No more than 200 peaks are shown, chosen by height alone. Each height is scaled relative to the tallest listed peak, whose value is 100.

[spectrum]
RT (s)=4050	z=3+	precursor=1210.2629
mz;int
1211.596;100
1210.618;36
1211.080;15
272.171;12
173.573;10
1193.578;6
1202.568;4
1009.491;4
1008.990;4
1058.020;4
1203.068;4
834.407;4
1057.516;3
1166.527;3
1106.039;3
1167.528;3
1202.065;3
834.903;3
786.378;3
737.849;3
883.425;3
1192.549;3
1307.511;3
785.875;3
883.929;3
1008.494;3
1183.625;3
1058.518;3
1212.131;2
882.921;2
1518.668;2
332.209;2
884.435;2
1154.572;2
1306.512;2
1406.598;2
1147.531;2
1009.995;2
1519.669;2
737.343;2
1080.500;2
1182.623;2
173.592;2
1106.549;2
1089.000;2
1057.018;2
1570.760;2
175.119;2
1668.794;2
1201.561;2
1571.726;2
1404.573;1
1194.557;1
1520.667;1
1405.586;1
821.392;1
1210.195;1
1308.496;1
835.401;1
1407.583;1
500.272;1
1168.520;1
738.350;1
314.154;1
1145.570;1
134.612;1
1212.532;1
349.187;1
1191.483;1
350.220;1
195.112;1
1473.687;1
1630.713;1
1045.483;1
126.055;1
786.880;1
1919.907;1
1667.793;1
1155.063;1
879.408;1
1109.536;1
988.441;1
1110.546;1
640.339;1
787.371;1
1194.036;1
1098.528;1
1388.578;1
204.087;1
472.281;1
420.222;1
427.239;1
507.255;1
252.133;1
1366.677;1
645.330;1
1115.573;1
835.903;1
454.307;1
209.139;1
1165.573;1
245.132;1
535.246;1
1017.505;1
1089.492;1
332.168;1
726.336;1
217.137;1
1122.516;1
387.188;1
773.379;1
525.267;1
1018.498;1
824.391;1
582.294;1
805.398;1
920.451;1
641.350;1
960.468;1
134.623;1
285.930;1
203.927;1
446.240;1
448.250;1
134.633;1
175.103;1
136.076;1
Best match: ELSGLPSGPSVGSGPPPPPPGPPPPPIPTSSGSDDSASR
Certainty: 0.90
Modifications: none | Formula: C158H246N42O56 | Calculated monoisotopic mass: 3627.7693 Da | Intensity explained: 21% | Bonds covered: 11 of 38 | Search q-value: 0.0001 | Source protein: Adenylyl cyclase-associated protein (Cap1, Q3U0U5) | Protein positions: 215-253 | Taxon: Mus musculus | Residues the ladder does not order: E1-G4, P6-P17, P19-G21, P25-D34, S36-S38
Peak assignments: 1193.578 y25-H2O(2+), 1009.491 y21(2+) 13C2, 1008.990 y21(2+) 13C, 1058.020 y22(2+) 13C2, 834.407 y17(2+), 1057.516 y22(2+) 13C, 834.903 y17(2+) 13C, 786.378 y16(2+) 13C, 737.849 y15(2+) 13C, 883.425 y18(2+) 13C, 785.875 y16(2+), 883.929 y18(2+) 13C2, 1008.494 y21(2+), 1058.518 y22(2+) 13C3, 882.921 y18(2+), 884.435 y18(2+) 13C3, 1009.995 y21(2+) 13C3, 737.343 y15(2+), 1057.018 y22(2+), 1570.760 y16, 175.119 y1, 1668.794 y17 13C, 835.401 y17(2+) 13C2, 500.272 b5, 738.350 y15(2+) 13C2, 1145.570 y24-NH3(2+), 1473.687 y15, 786.880 y16(2+) 13C2, 1667.793 y17, 472.281 a5, 420.222 y4, 835.903 y17(2+) 13C3, 535.246 y5, 387.188 b4

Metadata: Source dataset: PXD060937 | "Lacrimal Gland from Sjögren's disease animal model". The material is from Mus musculus. Sample details: material: lacrimal gland; strain: NOR/LtJ (NOD-derived); health: Sjögren's disease model (dry eye); time: 38 weeks of age; extract: urea lysate, S-Trap tryptic digest. The digesting enzyme was trypsin. The peptide ions were fragmented by HCD; the mass spectrometer was Orbitrap Fusion ETD.